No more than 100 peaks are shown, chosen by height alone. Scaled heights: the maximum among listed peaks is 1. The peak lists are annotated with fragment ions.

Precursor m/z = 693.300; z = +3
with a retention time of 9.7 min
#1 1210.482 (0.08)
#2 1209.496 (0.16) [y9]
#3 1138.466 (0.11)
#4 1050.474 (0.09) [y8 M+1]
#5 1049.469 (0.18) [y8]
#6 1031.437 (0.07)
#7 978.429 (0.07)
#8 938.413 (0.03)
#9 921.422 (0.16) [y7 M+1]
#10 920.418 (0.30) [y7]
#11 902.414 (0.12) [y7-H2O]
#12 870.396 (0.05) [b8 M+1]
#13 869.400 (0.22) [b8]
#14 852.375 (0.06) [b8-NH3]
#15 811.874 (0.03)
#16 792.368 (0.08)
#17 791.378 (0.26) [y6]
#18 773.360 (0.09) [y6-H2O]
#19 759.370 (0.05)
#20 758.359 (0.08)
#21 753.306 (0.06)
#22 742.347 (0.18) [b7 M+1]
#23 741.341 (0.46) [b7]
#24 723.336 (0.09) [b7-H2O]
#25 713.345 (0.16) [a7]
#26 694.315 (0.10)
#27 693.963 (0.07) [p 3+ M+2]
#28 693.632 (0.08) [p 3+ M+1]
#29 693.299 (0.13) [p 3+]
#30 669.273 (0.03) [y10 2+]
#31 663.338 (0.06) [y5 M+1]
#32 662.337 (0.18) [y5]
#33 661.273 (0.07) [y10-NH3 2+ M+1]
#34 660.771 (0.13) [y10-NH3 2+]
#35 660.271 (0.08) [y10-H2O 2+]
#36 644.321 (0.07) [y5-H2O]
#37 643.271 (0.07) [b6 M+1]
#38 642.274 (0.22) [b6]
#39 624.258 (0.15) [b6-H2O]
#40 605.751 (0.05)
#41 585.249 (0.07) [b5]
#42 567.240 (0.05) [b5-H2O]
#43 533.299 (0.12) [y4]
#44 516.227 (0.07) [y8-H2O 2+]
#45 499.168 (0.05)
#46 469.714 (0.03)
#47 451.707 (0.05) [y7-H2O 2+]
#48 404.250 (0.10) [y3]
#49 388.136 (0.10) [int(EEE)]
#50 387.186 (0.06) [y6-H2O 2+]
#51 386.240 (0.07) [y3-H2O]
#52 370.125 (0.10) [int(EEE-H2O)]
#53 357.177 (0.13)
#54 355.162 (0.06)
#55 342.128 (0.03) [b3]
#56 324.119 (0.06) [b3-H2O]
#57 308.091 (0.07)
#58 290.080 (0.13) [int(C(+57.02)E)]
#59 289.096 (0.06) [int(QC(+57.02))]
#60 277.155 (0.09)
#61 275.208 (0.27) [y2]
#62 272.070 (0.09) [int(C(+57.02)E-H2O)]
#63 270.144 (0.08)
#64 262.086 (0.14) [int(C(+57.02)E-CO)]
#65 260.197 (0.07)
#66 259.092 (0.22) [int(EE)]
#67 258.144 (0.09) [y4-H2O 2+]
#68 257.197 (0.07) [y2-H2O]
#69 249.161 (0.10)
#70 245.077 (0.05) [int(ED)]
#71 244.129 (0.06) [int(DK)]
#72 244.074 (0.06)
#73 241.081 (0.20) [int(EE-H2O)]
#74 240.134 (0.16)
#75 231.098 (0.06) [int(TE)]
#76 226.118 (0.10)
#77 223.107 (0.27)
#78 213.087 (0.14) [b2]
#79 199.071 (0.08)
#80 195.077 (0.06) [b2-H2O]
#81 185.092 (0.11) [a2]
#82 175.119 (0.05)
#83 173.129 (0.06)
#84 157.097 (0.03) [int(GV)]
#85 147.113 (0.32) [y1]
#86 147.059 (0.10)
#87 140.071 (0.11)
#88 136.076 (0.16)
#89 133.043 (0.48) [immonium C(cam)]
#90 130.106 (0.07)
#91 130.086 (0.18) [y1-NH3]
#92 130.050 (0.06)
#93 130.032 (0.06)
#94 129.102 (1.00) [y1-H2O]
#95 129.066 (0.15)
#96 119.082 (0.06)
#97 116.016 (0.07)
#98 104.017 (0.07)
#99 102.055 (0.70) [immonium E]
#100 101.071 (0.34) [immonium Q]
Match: (-17.03)-QTEDKGVQC(+57.02)EEEEEEKK (0.99)
Elemental formula: C83H132N22O38S
Monoisotopic mass: 2076.8794 Da
Matched intensity: 75%
Protein match: Gephyrin (GPHN, Q9NQX3)

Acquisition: Organism: Homo sapiens. Sample details: run type: fraction series; material: post-mortem brain tissue; clinical group: dementia; fraction: ERLIC fraction 17. The protein sample was treated with trypsin for digestion. How were the ions fragmented? By HCD.